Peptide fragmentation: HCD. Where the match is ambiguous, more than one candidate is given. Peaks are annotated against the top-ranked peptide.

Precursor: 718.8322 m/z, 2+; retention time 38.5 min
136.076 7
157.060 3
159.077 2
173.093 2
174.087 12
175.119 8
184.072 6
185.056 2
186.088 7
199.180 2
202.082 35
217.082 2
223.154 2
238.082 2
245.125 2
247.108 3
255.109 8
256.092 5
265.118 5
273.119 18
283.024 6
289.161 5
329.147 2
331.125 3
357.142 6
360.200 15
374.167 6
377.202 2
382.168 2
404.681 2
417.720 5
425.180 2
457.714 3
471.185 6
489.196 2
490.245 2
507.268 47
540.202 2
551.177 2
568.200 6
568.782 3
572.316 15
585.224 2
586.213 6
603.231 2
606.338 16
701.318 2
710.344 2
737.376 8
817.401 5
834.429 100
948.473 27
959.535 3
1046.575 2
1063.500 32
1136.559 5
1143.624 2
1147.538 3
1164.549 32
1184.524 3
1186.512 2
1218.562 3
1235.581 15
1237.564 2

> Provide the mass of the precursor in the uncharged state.
A neutral mass of 1435.650 Da follows from (m/z − 1.00728) × 2.

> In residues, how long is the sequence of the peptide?
The peptide is 13 residues long.

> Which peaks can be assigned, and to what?
159.077: internal SA | 173.093: internal AT | 174.087: a2 | 175.119: y1 | 184.072: b2-H2O | 185.056: b2-NH3 | 186.088: internal AN | 202.082: b2 | 217.082: internal TD | 245.125: a3 | 255.109: b3-H2O | 256.092: b3-NH3 | 273.119: b3 | 289.161: y2 | 331.125: internal TDN | 357.142: b4-NH3 | 360.200: y3 | 374.167: b4 | 417.720: y7++ | 471.185: b5-H2O | 489.196: b5 | 490.245: y4-NH3 | 507.268: y4 | 585.224: b6-H2O | 586.213: b6-NH3 | 603.231: b6 | 606.338: y5 | 737.376: y6 | 817.401: y7-NH3 | 834.429: y7 | 948.473: y8 | 1063.500: y9 | 1164.549: y10 | 1218.562: y11-NH3 | 1235.581: y11

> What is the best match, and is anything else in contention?
NSATDNPMVFANR
Reliability: 99%

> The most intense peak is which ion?
What appears at m/z 834.429 is y7, namely the last 7 residues (PMVFANR), charge 1+.